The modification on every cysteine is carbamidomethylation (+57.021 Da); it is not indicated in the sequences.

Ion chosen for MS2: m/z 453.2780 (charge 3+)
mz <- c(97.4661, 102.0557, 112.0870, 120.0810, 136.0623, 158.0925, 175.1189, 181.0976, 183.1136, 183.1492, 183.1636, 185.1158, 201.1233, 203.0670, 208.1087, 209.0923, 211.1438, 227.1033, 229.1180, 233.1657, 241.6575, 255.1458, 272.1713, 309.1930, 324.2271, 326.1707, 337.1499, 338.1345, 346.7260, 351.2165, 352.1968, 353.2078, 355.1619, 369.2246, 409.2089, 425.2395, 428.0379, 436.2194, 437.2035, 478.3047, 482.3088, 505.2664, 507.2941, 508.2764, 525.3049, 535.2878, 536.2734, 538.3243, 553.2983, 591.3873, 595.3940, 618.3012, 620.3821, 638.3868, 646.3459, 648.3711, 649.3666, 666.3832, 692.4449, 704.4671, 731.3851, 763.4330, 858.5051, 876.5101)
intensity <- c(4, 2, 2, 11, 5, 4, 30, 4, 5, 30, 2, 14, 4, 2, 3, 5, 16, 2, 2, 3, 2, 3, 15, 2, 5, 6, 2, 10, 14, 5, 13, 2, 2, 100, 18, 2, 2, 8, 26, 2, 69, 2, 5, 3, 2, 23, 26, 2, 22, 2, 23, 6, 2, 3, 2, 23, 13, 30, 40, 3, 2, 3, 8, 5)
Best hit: QPEVVLPILPPR 0.99
Precursor mass error: -0.6 ppm
Backbone bonds with an ion: 8 of 11
Precursor neutral mass: 1356.812 Da
What each peak is: 102.0557 = E immonium | 112.0870 = R-17 immonium | 158.0925 = y1-17 | 175.1189 = y1 | 183.1492 = internal LP-28 | 185.1158 = y3^2 | 201.1233 = internal EV-28 | 208.1087 = b2-18 | 209.0923 = b2-17 | 211.1438 = internal LP | 227.1033 = internal PE | 229.1180 = internal EV | 241.6575 = y4^2 | 255.1458 = y2-17 | 272.1713 = y2 | 324.2271 = internal LPI | 326.1707 = internal PEV | 337.1499 = b3-18 | 338.1345 = b3-17 | 346.7260 = y6^2 | 351.2165 = y3-18 | 352.1968 = y3-17 | 355.1619 = b3 | 369.2246 = y3 | 425.2395 = internal PEVV | 436.2194 = b4-18 | 437.2035 = b4-17 | 482.3088 = y4 | 525.3049 = a5 | 535.2878 = b5-18 | 536.2734 = b5-17 | 538.3243 = internal PEVVL | 553.2983 = b5 | 595.3940 = y5 | 638.3868 = a6 | 648.3711 = b6-18 | 666.3832 = b6 | 692.4449 = y6 | 763.4330 = b7 | 858.5051 = b8-18

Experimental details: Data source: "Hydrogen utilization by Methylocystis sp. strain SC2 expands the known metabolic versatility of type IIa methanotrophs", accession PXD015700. Sample: Methylocystis hydrogenophila. Cell pellets lysed by sonication in 2% sodium deoxycholate with TCEP at 95 °C, alkylated with iodoacetamide, digested with LysC and trypsin, SDC removed with TFA, C18 desalted; label-free LC-MS/MS on Q Exactive. Sample conditions: strain: SC2; material: cells. Protease for the digest: trypsin. Instrument = Q Exactive.